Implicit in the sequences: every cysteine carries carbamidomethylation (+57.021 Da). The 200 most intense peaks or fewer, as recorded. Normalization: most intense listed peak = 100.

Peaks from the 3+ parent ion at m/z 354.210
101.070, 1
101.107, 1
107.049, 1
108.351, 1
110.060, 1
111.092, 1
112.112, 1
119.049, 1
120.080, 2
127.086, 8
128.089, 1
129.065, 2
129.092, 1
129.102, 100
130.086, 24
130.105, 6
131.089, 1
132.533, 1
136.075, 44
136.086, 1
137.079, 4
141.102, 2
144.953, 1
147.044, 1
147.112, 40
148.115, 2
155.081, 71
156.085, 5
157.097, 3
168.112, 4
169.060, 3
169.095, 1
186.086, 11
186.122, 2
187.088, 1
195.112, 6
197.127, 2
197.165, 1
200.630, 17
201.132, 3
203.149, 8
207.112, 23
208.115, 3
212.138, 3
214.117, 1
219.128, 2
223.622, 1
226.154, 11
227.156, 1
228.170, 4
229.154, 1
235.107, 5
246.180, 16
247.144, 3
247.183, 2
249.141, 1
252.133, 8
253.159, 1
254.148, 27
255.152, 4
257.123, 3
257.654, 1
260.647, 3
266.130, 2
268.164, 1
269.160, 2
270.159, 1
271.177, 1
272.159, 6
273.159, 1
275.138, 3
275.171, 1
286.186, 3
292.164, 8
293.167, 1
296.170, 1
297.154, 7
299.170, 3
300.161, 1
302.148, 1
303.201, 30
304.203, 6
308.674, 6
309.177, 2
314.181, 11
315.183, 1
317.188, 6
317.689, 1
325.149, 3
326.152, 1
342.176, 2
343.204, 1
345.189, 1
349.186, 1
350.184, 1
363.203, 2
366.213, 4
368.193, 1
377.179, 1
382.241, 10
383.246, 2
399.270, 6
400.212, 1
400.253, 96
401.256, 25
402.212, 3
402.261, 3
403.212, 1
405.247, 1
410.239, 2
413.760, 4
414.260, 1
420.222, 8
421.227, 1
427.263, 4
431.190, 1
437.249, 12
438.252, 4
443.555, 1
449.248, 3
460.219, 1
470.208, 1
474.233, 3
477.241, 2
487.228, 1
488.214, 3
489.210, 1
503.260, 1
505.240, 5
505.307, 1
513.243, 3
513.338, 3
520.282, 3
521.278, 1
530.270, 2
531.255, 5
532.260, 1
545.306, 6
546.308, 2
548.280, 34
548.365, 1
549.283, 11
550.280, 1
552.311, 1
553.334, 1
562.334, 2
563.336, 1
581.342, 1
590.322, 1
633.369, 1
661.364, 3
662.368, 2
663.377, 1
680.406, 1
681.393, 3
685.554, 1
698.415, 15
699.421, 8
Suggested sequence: AYKGQIPGVK, high, 99%
Modifications: none | Molecular formula: C49H81N13O13 | Monoisotopic mass: 1059.6077 Da | Matched intensity: 79% | Backbone bonds with an ion: 8 of 9 | From protein: Small ribosomal subunit protein uS14B (rpsN1, P12878) | Position in protein: 48-57 | Species: Bacillus subtilis | Specificity: one end was not made by the enzyme | Order not fixed by the main ion series: A1-Y2
Ion assignments: 101.070: immonium Q; 101.107: immonium K; 127.086: int. PG-CO; 128.089: int. PG-CO+i; 129.102: y1-H2O; 130.086: y1-NH3; 130.105: y1-H2O+i; 131.089: y1-NH3+i; 136.075: immonium Y; 137.079: immonium Y+i; 147.112: y1; 148.115: y1+i; 155.081: int. PG; 156.085: int. PG+i; 157.097: int. GV; 186.086: int. GQ; 186.122: int. KG; 187.088: int. GQ+i; 200.630: y4^2; 201.132: y4^2+i; 207.112: a2; 208.115: a2+i; 228.170: y2-H2O; 229.154: y2-NH3; 235.107: b2; 246.180: y2; 247.183: y2+i; 254.148: int. PGV; 255.152: int. PGV+i; 266.130: b5-NH3^2; 268.164: int. IPG; 292.164: int. YK; 293.167: int. YK+i; 299.170: int. GQI; 303.201: y3; 304.203: y3+i; 314.181: int. KGQ; 315.183: int. KGQ+i; 345.189: b3-H2O; 349.186: int. YKG; 363.203: b3; 382.241: y4-H2O; 383.246: y4-H2O+i; 400.253: y4; 401.256: y4+i; 402.212: b4-H2O; 402.261: y4+2i; 403.212: b4-H2O+i; 405.247: y8-NH3^2; 413.760: y8^2; 414.260: y8^2+i; 420.222: b4; 421.227: b4+i; 427.263: int. KGQI; 449.248: b9-NH3^2; 477.241: int. YKGQ; 513.338: y5; 520.282: a5; 530.270: b5-H2O; 531.255: b5-NH3; 532.260: b5-NH3+i; 548.280: b5; 549.283: b5+i; 633.369: a6; 661.364: b6; 662.368: b6+i; 663.377: b6+2i; 681.393: y7-NH3; 698.415: y7; 699.421: y7+i

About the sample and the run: The biological source of the sample is Bacillus subtilis subsp. subtilis str. 168. Conditions of this sample: strain: 168 trp+; material: cells (intracellular proteins); extract: Lys-C digest; method: Q Exactive, HCD. How were the ions fragmented? By HCD.